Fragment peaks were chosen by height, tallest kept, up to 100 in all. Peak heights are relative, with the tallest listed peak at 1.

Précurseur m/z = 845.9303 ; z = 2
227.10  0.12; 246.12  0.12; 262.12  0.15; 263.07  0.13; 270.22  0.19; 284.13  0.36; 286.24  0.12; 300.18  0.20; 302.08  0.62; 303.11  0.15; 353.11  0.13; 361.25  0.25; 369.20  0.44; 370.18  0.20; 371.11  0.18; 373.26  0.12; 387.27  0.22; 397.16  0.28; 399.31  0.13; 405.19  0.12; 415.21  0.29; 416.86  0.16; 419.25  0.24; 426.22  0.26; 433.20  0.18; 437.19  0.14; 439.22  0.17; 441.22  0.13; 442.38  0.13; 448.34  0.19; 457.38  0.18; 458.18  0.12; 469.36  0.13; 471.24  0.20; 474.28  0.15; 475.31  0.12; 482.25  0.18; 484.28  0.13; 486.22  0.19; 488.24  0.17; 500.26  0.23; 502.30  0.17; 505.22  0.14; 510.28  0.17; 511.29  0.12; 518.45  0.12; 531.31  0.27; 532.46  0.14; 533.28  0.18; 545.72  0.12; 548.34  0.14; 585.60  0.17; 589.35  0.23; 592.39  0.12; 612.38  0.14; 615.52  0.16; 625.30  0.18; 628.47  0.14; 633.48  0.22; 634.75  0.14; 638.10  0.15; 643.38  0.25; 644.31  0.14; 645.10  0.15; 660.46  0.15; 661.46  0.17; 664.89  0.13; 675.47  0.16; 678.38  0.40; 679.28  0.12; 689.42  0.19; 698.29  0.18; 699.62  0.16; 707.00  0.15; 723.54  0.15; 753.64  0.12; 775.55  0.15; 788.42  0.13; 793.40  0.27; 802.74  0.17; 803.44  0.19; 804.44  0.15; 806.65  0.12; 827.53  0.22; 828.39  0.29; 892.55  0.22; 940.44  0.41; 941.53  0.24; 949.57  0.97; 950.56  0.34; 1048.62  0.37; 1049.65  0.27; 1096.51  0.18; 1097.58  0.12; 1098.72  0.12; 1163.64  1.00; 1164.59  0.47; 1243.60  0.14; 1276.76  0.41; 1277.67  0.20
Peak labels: {"y2": 262.12, "y3": 361.25, "y4": 474.28, "y5": 531.31, "y6": 678.38, "y7": 793.40, "y8": 892.55, "y9": 949.57, "y10": 1048.62, "y11": 1163.64, "y12": 1276.76, "b3": 302.08, "b4": 415.21, "b6": 643.38, "b3-H2O": 284.13, "b4-H2O": 397.16, "b5-H2O": 510.28, "b6-H2O": 625.30, "a4": 387.27, "b6 13C": 644.31, "y6 13C": 679.28, "y9 13C": 950.56, "y10 13C": 1049.65, "y11 13C": 1164.59, "y12 13C": 1277.67}
Suggested sequence: EGDLLDVGVDFGIVDK, almost certain, 99%
PTMs: none
Precursor error: -0.0 ppm
Bond coverage: 12 of 15
Precursor neutral mass: 1689.846 Da
Residues the ladder does not order: E1-D3, D15-K16

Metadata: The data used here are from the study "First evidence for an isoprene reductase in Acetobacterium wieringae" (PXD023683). Experimental condition: organism: enrichment culture (Acetobacterium wieringae and Comamonas sp.); material: cells; medium: H2/bicarbonate minimal medium; treatment: isoprene; time: 10 days. The proteins had been digested by trypsin. Measured on Orbitrap Fusion Lumos (HCD). Fragment tolerance: 0.5 m/z.